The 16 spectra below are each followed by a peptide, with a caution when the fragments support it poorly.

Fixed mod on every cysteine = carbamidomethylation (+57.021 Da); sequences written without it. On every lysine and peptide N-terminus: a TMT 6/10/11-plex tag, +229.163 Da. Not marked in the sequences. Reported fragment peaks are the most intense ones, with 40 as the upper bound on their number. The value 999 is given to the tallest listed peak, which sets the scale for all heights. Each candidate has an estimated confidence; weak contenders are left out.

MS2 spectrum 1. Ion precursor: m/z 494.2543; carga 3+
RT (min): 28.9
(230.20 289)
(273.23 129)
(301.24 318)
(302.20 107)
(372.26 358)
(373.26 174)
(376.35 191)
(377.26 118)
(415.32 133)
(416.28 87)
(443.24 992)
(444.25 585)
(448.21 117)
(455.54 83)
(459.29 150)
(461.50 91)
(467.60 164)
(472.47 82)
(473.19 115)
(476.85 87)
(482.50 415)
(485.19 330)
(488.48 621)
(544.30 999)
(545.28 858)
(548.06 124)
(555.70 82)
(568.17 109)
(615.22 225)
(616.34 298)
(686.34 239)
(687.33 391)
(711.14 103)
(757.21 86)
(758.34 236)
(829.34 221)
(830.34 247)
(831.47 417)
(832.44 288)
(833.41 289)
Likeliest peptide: NGFYTTNAHAR 0.50 or other 0.50
Annotation: y5 568.17, y8++ 467.60, b6-H2O++ 448.21, precursor-H2O+++ 488.48

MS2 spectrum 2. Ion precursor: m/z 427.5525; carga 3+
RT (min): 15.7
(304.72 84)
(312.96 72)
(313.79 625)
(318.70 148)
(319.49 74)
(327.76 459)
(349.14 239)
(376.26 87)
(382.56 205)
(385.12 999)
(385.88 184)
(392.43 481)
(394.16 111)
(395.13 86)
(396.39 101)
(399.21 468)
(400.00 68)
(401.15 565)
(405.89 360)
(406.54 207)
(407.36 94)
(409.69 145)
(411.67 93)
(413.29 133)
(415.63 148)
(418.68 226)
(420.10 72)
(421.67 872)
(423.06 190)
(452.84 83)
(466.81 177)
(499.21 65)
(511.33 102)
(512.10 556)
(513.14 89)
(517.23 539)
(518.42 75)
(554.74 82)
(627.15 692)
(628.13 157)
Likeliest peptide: LSSHDYSSR 0.95
Annotation: y3 349.14, y4 512.10, y5 627.15, y6++ 382.56, b3 517.23, b4++ 327.76, b5++ 385.12, b6++ 466.81, b3-H2O 499.21, precursor-H2O+++ 421.67, y4 isotope 513.14, b3 isotope 518.42, y5 isotope 628.13

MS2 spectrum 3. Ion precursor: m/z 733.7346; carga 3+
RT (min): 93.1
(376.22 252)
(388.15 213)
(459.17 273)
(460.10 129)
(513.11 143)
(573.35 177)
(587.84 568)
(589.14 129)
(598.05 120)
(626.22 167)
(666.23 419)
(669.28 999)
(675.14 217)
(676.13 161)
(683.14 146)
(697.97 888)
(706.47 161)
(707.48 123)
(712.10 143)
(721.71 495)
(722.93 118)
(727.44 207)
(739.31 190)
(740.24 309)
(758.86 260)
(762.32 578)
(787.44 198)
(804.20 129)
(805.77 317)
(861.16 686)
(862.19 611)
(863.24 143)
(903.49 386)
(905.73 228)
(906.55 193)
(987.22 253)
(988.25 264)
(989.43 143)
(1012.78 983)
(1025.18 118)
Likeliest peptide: M[+15.9949]AWTLIEQLQGGSYK 0.90
Annotation: y1 376.22, y3 626.22, y5 740.24, b9++ 666.23, b11++ 758.86, b12++ 787.44, b10-H2O++ 721.71

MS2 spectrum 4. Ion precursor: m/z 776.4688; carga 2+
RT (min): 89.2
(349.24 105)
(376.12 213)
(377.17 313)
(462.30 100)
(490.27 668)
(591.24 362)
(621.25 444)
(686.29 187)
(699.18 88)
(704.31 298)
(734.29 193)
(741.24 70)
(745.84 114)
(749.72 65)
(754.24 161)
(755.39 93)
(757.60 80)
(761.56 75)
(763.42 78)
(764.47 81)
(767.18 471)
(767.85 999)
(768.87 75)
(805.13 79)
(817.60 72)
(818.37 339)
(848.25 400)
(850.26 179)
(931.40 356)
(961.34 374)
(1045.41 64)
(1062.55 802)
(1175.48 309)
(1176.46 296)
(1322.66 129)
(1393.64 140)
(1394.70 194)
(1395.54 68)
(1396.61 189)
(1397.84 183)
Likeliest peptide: FLTLNIMNK 0.99
Annotation: y1 376.12, y3 621.25, y4 734.29, y5 848.25, y6 961.34, y7 1062.55, y8 1175.48, b1 377.17, b3 591.24, b4 704.31, b5 818.37, b6 931.40, b4-H2O 686.29, a1 349.24, a2 462.30, y2 or b2 490.27, precursor-H2O++ 767.18

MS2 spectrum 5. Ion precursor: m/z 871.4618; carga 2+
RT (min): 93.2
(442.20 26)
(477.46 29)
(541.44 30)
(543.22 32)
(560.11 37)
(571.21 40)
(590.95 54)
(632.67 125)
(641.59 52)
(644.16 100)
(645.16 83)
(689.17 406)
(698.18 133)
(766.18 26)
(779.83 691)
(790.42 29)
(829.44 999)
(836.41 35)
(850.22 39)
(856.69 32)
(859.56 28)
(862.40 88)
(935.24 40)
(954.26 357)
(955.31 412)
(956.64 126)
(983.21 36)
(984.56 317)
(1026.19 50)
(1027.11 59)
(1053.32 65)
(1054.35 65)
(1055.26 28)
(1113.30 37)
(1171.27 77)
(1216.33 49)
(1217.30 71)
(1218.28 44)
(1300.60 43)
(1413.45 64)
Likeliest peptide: VLEGMAFAGFVSER 0.90
Annotation: y9 983.21, y11 1171.27, y12 1300.60, y13 1413.45, b2 442.20, b3 571.21, y13-H2O++ 698.18, a3 543.22, precursor-H2O++ 862.40

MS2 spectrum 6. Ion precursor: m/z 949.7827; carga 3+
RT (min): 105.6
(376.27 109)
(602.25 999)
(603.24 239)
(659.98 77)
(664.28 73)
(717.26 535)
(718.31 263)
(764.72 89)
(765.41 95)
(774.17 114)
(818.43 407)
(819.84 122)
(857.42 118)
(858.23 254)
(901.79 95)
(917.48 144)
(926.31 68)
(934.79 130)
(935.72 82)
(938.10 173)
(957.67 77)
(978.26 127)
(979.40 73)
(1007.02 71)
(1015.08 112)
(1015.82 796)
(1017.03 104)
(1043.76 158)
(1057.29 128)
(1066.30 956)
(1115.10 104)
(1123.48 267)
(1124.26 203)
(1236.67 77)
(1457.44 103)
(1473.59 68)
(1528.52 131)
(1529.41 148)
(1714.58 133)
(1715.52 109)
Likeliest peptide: ENDWGFSNFMAWSEVTDPEK 0.99
Annotation: y1 376.27, y3 602.25, y4 717.26, y5 818.43, y6 917.48, y9++ 659.98, b4 774.17, b6 978.26, b10 1457.44, b11 1528.52, b11++ 764.72, b12 1714.58, b12++ 858.23, b13++ 901.79, b15++ 1015.82, b16++ 1066.30, b17++ 1123.48, y14-H2O++ 926.31, b16-H2O++ or b16-NH3++ 1057.29, y3 isotope 603.24, y4 isotope 718.31, b6 isotope 979.40, b11 isotope 1529.41, b12 isotope 1715.52

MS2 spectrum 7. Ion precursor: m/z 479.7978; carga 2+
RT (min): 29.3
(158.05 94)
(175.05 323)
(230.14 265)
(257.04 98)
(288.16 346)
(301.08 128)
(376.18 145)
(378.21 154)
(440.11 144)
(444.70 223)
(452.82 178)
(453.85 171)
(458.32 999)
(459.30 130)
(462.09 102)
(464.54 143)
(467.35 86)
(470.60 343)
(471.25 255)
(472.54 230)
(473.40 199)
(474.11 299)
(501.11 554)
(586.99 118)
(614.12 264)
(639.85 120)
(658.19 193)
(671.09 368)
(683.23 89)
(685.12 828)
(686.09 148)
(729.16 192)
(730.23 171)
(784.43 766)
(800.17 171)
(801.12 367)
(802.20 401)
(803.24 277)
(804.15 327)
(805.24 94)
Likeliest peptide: AAELAVR 0.98
Annotation: y1 175.05, y4 458.32, y5 586.99, y6 658.19, b1 301.08, b3 501.11, b4 614.12, b5 685.12, b6 784.43, y2-NH3 257.04, precursor-H2O++ 470.60, y4 isotope 459.30, b5 isotope 686.09

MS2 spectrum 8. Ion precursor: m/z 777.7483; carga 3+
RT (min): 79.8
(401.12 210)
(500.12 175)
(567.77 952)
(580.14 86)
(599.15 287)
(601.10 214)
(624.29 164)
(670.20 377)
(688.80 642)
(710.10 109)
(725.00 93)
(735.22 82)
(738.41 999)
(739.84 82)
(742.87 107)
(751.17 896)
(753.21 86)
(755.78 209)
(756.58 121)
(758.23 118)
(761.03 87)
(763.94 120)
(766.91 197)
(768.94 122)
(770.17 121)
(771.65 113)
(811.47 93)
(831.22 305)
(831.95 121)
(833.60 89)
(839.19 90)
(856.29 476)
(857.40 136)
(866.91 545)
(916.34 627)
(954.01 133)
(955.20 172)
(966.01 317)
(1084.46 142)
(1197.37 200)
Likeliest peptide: RAEQTFGDLEVWAVVPER 0.90
Annotation: y3 401.12, y4 500.12, y5 599.15, y6 670.20, y7 856.29, y9 1084.46, y10 1197.37, b8++ 567.77, b9++ 624.29, b10++ 688.80, b11++ 738.41, b12++ 831.22, b13++ 866.91, b14++ 916.34, b15++ 966.01, precursor-H2O+++ 771.65, y7 isotope 857.40

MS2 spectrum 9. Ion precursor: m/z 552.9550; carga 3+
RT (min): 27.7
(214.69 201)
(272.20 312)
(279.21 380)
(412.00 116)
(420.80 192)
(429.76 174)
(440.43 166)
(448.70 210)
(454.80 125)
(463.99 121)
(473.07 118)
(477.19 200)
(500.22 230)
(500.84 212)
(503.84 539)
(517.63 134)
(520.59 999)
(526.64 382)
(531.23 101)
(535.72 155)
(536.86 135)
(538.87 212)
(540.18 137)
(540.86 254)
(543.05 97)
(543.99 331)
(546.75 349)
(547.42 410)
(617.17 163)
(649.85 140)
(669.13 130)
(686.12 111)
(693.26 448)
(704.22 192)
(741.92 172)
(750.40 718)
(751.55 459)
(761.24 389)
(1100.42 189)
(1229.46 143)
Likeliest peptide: ENSGSGPLEERPR 0.99
Annotation: y2 272.20, y3++ 214.69, y4++ 279.21, y5 686.12, y7++ 448.70, y9++ 520.59, y12++ 649.85, b2 473.07, b4 617.17, b5 704.22, b6 761.24, b7++ 429.76, b9 1100.42, b10 1229.46, b11++ 693.26, b12++ 741.92, b3-NH3 543.05, b7-H2O++ 420.80, y8++ or b8-H2O++ 477.19, y4-NH3 or y10-H2O++ 540.18, precursor-H2O+++ 546.75

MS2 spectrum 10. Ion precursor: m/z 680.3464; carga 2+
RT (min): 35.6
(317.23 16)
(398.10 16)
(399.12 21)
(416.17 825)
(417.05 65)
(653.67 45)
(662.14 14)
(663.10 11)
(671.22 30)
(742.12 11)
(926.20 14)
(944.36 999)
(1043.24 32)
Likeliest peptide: SPAAWSDPGSR 0.90
Annotation: y4 416.17, y10 1043.24, b7 944.36, y4-H2O 398.10, y4-NH3 399.12, precursor-H2O++ 671.22, y4 isotope 417.05

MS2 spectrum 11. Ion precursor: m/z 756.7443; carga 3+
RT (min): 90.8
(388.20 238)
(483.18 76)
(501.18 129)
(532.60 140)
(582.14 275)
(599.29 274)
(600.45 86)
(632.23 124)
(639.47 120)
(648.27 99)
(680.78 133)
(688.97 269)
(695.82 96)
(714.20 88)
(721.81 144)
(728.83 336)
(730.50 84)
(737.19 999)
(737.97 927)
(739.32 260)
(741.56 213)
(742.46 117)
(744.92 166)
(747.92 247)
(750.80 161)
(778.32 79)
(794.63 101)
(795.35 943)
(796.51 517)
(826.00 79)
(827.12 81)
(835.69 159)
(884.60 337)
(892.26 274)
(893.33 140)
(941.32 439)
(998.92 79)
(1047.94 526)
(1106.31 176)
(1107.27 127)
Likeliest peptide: QGLAPVPNGVDVDEFINVR 0.90
Annotation: y3 388.20, y4 501.18, y5 648.27, y7 892.26, y9 1106.31, y11++ 632.23, y13++ 737.19, y15++ 835.69, b4 599.29, b6 795.35, b9++ 532.60, b11++ 639.47, b15++ 884.60, b16++ 941.32, b18++ 1047.94, y4-H2O 483.18, b4-NH3 or b10++ 582.14, y12++ or b12++ 688.97, precursor-H2O+++ 750.80, b4 isotope 600.45, b6 isotope 796.51, y7 isotope 893.33, y9 isotope 1107.27

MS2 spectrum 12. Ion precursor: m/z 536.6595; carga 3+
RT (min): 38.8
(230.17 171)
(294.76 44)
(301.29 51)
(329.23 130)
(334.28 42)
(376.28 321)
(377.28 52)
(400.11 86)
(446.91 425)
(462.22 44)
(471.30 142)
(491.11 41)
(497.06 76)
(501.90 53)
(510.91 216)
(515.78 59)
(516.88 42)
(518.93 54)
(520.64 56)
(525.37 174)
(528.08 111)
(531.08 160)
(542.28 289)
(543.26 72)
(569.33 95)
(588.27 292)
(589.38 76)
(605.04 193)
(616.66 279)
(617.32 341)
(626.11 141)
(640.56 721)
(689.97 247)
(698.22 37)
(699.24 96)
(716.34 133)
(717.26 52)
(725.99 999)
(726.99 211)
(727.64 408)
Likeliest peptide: VAAAPPRQPDK 0.99
Annotation: y1 376.28, y2 491.11, y3 588.27, y3++ 294.76, y4 716.34, y8++ 569.33, y9++ 605.04, y10++ 640.56, b1 329.23, b2 400.11, b3 471.30, b4 542.28, b7++ 446.91, b8++ 510.91, b10++ 617.32, y4-NH3 699.24, b8-H2O++ 501.90, a1 301.29, y1 isotope 377.28, b4 isotope 543.26, y3 isotope 589.38, y4 isotope 717.26

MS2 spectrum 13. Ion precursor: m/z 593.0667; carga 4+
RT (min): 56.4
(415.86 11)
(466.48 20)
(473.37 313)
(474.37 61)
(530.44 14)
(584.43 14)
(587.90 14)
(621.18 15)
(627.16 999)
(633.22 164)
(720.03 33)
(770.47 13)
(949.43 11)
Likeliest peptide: AEGFESESEDGATKPK 0.90
Annotation: y2 473.37, y4++ 466.48, b12++ 720.03, b14+++ 633.22, y2 isotope 474.37

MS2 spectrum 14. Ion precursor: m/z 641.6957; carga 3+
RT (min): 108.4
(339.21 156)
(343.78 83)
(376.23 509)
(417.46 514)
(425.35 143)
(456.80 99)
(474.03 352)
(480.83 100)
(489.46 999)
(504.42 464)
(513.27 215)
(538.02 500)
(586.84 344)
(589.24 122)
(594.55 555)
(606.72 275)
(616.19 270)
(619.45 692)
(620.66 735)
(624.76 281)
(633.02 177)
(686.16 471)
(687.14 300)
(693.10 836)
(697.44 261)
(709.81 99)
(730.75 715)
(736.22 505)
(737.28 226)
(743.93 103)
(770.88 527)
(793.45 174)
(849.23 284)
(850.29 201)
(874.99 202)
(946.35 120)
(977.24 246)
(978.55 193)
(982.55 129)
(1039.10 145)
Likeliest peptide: FVIFPIQYPDIWR 0.99
Annotation: y3 474.03, y5 686.16, y6 849.23, y6++ 425.35, y7 977.24, y7++ 489.46, y9++ 594.55, b4 736.22, b6 946.35, b7++ 538.02, b8++ 619.45, b12++ 874.99, b3 or y4 589.24, b4 isotope 737.28

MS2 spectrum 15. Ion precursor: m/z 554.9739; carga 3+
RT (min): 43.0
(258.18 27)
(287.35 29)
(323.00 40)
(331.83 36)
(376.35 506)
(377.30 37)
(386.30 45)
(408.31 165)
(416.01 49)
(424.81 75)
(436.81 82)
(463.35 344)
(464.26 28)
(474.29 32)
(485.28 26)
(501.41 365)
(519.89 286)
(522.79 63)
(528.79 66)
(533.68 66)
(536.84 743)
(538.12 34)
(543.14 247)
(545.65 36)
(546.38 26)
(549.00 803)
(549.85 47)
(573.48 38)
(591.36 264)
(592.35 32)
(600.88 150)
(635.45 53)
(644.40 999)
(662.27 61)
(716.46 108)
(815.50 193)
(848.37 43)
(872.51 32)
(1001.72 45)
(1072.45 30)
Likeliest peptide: SAEAGAVGEAQSK 0.99
Annotation: y1 376.35, y2 463.35, y3 591.36, y4++ 331.83, y6 848.37, y6++ 424.81, y7++ 474.29, b6 716.46, b7 815.50, b7++ 408.31, b8 872.51, b8++ 436.81, b9++ 501.41, b10 1072.45, b10++ 536.84, b11++ 600.88, b12++ 644.40, y3-H2O 573.48, b12-H2O++ 635.45, precursor-H2O+++ 549.00, y1 isotope 377.30, y2 isotope 464.26, y3 isotope 592.35

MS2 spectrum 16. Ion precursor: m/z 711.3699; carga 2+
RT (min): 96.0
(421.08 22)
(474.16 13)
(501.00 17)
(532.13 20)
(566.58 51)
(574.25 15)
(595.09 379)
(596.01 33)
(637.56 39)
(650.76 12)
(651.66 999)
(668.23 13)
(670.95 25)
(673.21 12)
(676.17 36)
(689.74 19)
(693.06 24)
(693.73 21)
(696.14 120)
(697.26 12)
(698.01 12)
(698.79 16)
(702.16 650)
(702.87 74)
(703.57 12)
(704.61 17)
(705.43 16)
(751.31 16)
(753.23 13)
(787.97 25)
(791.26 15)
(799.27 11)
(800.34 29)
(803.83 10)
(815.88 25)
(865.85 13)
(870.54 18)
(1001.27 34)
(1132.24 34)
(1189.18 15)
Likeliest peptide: AQELQAMMGLT 0.99
Annotation: y4 421.08, b7 1001.27, b8 1132.24, precursor-H2O++ 702.16

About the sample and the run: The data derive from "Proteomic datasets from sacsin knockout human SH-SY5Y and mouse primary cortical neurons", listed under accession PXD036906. The biological material was derived from Mus musculus. The protein sample was treated with trypsin for digestion. Fragmentation = CID. Fragment m/z values are accurate only to about 0.5.